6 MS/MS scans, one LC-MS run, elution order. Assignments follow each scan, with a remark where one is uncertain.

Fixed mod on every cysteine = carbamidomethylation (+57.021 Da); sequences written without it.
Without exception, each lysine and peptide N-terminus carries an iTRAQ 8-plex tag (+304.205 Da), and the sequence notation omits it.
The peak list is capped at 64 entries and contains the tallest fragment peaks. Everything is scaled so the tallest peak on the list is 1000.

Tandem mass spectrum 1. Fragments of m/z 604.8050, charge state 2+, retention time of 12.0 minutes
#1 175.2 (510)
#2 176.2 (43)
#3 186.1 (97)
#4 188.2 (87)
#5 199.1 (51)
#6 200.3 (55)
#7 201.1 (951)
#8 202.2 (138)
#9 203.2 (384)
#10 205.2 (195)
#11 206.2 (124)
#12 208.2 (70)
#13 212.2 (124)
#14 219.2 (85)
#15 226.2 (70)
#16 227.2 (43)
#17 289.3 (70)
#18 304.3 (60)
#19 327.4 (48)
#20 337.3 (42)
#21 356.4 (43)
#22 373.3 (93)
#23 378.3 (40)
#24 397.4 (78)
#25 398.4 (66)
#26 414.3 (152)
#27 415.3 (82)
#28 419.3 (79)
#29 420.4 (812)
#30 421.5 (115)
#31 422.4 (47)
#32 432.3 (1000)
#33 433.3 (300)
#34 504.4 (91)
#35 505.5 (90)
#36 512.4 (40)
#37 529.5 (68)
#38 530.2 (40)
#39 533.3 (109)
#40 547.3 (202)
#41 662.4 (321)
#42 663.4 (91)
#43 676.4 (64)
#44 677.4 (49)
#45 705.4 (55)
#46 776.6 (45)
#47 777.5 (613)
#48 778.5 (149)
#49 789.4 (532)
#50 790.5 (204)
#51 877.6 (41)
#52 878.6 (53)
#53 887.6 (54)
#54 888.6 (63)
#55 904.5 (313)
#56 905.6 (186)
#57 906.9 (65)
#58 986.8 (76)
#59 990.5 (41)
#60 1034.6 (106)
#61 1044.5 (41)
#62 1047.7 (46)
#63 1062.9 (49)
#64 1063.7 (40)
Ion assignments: 175.2 (y1 +R), 304.3 (y2 +E), 432.3 (y3 +Q), 547.3 (y4 +D), 676.4 (y5 +E), 789.4 (y6 +L), 420.4 (b1 +D), 533.3 (b2 +L), 662.4 (b3 +E), 777.5 (b4 +D), 905.6 (b5 +Q), 1034.6 (b6 +E), 414.3 (y3-H2O), 530.2 (y4-NH3), 887.6 (b5-H2O), 888.6 (b5-NH3), 877.6 (a5), 421.5 (b1 isotope), 433.3 (y3 isotope), 663.4 (b3 isotope), 778.5 (b4 isotope), 790.5 (y6 isotope)
Proposed peptide: DLEDQER
Certainty: 90%
Alternative assignments: none
Protein match: DNA polymerase delta catalytic subunit (Pold1, O54747)

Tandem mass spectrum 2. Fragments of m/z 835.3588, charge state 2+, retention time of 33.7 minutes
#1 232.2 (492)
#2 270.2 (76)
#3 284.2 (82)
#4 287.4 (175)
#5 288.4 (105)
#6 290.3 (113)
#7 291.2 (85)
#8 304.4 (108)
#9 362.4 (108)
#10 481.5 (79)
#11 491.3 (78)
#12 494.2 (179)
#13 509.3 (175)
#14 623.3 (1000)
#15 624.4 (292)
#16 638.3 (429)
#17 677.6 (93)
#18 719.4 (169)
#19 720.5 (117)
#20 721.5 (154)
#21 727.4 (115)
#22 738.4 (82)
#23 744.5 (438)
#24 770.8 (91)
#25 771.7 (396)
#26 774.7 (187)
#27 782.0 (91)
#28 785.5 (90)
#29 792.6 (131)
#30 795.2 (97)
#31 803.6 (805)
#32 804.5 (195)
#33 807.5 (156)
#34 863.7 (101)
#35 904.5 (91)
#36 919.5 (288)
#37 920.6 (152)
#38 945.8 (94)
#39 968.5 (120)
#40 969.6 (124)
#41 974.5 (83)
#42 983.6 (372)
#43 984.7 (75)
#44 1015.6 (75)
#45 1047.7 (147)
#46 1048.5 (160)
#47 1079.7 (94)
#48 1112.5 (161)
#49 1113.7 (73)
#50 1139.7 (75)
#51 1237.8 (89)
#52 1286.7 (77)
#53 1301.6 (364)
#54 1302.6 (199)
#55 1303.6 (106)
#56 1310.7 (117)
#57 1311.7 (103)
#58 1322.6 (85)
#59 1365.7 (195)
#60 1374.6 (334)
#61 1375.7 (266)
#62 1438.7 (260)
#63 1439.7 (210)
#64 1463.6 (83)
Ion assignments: 232.2 (y2 +GR), 494.2 (y4 +FD), 623.3 (y5 +E), 738.4 (y6 +D), 362.4 (b1 +G), 509.3 (b2 +F), 638.3 (b3 +E), 785.5 (b4 +M[Oxidation]), 1438.7 (b9), 491.3 (b2-H2O), 481.5 (a2), 624.4 (y5 isotope), 1439.7 (b9 isotope)
Proposed peptide: GFEM[Oxidation]M[Oxidation]DEFDGR
Certainty: 85%
Alternative assignments: none

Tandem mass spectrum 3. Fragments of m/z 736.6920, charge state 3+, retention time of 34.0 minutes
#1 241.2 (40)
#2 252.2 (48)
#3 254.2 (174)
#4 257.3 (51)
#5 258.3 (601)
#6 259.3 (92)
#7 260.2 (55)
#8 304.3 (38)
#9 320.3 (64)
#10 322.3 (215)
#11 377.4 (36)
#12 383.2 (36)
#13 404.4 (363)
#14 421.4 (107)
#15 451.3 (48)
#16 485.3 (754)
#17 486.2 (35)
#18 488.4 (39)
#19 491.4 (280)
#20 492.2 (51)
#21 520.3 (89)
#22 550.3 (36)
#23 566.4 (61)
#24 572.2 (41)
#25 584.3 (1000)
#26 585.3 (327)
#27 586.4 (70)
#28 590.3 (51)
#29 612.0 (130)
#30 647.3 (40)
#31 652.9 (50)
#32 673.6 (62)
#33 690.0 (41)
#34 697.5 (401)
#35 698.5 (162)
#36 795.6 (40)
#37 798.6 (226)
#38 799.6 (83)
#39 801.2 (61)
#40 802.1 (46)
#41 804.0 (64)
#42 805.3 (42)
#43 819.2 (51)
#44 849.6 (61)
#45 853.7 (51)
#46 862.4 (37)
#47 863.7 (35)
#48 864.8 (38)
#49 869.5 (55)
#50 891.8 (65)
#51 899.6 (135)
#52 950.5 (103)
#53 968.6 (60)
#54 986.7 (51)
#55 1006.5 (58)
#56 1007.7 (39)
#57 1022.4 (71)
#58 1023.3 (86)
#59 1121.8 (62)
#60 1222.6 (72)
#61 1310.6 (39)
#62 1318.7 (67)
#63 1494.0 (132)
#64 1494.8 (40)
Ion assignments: none
Proposed peptide: none found

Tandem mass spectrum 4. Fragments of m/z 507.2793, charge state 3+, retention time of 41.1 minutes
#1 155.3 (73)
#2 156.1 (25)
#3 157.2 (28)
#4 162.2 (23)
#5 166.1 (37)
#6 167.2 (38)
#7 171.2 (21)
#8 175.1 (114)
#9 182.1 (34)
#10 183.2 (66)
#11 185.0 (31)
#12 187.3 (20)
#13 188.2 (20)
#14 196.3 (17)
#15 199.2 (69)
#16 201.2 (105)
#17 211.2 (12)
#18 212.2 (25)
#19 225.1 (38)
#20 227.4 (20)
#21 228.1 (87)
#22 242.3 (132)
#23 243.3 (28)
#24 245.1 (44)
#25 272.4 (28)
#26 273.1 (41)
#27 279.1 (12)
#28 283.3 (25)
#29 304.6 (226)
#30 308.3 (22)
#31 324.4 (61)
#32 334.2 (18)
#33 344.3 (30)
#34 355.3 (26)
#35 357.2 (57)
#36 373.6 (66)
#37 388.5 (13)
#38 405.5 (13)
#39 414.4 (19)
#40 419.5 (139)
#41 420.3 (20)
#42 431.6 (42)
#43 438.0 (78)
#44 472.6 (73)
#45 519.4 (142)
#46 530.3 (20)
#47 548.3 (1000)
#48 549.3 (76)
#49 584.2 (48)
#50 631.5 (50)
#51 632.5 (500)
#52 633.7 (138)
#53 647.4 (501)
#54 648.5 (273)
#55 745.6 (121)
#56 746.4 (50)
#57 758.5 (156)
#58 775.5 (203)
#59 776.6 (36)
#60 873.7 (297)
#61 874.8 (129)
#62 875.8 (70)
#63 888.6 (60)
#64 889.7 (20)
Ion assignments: 175.1 (y1 +R), 419.5 (y3 +DE), 548.3 (y4 +E), 647.4 (y5 +V), 324.4 (y5++), 775.5 (y6 +Q), 888.6 (y7 +L), 519.4 (b2 +DV), 632.5 (b3 +L), 745.6 (b4 +L), 873.7 (b5 +Q), 758.5 (y6-NH3), 549.3 (y4 isotope), 633.7 (b3 isotope), 648.5 (y5 isotope), 746.4 (b4 isotope), 776.6 (y6 isotope), 874.8 (b5 isotope), 889.7 (y7 isotope)
Proposed peptide: DVLLQVEDER
Certainty: 99%
Alternative assignments: none
Protein match: Myosin-9 (Myh9, Q62812)

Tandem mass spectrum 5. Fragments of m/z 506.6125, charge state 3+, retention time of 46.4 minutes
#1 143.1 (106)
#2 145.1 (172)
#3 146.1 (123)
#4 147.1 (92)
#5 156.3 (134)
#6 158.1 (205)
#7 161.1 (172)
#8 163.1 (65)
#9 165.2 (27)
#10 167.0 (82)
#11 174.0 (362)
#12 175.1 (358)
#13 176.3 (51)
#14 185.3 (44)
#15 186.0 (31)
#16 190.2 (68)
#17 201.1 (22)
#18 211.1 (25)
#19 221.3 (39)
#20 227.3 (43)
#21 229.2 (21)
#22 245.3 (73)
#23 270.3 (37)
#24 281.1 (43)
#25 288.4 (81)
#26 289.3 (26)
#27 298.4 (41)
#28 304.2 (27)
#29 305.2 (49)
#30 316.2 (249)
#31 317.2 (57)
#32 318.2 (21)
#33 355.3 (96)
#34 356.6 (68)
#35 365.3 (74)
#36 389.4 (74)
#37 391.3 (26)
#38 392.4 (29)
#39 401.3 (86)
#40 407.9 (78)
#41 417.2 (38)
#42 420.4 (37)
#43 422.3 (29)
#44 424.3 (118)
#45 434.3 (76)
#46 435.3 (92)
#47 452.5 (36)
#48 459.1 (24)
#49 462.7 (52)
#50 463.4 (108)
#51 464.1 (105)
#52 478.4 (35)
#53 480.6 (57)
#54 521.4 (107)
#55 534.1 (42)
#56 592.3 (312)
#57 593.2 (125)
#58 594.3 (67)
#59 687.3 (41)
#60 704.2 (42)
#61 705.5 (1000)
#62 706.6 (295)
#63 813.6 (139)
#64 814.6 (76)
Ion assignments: none
Proposed peptide: unidentified

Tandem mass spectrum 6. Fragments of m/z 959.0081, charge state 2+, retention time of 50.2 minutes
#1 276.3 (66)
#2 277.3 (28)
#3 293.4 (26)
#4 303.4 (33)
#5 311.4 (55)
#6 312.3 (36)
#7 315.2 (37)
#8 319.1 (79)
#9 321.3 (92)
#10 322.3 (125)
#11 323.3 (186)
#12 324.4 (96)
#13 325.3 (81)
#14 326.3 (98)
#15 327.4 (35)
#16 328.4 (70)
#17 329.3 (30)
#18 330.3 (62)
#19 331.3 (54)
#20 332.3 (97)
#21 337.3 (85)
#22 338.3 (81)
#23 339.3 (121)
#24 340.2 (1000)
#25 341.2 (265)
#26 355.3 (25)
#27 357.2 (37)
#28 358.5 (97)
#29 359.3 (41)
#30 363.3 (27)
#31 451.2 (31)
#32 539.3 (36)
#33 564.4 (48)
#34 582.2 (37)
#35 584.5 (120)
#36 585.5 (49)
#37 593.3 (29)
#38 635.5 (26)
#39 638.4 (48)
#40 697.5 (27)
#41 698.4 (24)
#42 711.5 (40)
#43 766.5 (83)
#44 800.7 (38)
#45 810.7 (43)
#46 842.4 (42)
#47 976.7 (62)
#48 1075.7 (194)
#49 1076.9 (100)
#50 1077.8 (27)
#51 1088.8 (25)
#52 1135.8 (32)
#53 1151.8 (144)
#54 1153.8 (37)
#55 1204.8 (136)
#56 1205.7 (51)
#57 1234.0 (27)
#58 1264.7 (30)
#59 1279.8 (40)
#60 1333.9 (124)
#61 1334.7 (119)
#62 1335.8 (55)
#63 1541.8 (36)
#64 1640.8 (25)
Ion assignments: none
Proposed peptide: not identified

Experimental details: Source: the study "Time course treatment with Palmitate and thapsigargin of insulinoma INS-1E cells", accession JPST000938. The sample under study is from Rattus rattus. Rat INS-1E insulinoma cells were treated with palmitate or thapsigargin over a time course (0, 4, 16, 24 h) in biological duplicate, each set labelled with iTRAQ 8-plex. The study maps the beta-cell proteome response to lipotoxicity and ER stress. The sample: material: INS-1E insulinoma cells; strain: INS-1E. The proteins underwent trypsin digestion. Spectra were acquired by CID fragmentation; the instrument was LTQ Orbitrap Velos. MS2 resolution: low (0.5 m/z tolerance).